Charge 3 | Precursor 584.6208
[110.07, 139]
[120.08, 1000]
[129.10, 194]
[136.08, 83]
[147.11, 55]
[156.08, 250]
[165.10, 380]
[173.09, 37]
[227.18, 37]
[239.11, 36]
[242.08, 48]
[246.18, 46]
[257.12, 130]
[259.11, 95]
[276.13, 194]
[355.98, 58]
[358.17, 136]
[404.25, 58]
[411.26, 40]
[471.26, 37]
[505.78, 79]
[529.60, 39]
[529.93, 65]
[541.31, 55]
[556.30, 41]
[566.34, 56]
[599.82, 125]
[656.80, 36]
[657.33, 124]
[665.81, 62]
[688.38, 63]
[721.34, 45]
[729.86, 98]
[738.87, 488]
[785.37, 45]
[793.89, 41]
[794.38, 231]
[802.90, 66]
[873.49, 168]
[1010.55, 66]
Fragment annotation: y1+ +K (147.11), y2+ +V (246.18), y4+ +GT (404.25), y5+ +H (541.31), y6+ +F (688.38), y8+ +GK (873.49), y9+ +H (1010.55), y9++ (505.78), y10++ +T (556.30), y11++ +S (599.82), y12++ +D (657.33), y13++ +Y (738.87), y14++ +Q (802.90), b2+ +FQ (276.13), y1-H2O+ (129.10), y13-H2O++ (729.86), y14-H2O++ (793.89), b2-NH3+ (259.11), internal TH (239.11), immonium H (110.07), immonium F (120.08), immonium Y (136.08)
Candidate sequences:
1. FQYDSTHGKFHGTVK | almost certain
Formula: C80H114N22O23
Calculated mass: 1750.8427 Da
Intensity explained: 66%
Cleavages seen: 12 of 14
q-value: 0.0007
Protein: Glyceraldehyde-3-phosphate dehydrogenase (GAPDH, P04406)
Residues: 47-61
Neutral mass: 1750.841 Da

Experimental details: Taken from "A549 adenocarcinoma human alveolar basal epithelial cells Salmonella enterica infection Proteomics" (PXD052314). Species in the dataset: Escherichia coli and Homo sapiens. Experimental condition: strain: A549; material: cells. Digestion enzyme: none used. The peptide ions were fragmented by HCD; the mass spectrometer was Orbitrap Exploris 480.